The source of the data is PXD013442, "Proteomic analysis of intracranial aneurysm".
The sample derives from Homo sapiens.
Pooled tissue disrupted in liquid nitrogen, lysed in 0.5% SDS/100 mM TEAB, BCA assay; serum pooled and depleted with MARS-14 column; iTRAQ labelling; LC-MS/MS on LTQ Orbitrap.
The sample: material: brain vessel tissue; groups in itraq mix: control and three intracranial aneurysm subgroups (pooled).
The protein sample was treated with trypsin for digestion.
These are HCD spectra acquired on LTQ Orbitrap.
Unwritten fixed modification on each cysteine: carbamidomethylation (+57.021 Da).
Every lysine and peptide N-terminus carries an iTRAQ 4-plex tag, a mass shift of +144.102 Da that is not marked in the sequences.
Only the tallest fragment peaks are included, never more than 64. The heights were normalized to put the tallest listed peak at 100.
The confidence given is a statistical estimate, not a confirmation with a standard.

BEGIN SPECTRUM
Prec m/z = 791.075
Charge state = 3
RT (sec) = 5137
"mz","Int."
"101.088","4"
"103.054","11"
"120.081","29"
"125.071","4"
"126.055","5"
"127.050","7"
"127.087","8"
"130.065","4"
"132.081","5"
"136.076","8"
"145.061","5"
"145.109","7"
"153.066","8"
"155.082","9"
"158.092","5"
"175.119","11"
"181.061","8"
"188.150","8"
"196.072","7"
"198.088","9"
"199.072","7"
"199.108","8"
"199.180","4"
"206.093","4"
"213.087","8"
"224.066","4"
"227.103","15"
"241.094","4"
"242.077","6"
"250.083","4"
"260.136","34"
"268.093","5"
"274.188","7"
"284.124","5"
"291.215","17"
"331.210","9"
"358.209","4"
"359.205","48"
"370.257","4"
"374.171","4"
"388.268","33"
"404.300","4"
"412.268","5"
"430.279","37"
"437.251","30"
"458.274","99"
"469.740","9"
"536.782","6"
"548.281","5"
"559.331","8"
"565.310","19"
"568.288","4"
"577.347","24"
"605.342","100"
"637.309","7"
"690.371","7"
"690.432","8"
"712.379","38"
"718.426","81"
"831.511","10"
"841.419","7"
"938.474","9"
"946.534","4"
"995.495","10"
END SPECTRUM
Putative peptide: DVVFLIDGSQSAGPEFQYVR (confidence 99%)
Modifications: only the fixed ones
Elemental formula: C105[13C]3H163N26[15N]O33
Monoisotopic mass: 2370.1978 Da
Cleavages seen: 15 of 19
Protein's organism: Homo sapiens
Precursor neutral mass: 2370.203 Da
Fragment ions:
120.081 immonium F
127.050 internal GS-H2O
127.087 internal GP-CO
136.076 immonium Y
145.061 internal GS
145.109 tag ion
155.082 internal GP
158.092 y1-NH3
175.119 y1
199.108 internal PE-CO
227.103 internal PE
260.136 b1
274.188 y2
284.124 internal GPE
331.210 a2
359.205 b2
374.171 internal PEF
430.279 a3
437.251 y3
458.274 b3
469.740 y7 2+
548.281 y4-NH3
565.310 y4
577.347 a4
605.342 b4
690.432 a5
712.379 y5
718.426 b5
831.511 b6
841.419 y6
938.474 y7
946.534 b7
995.495 y8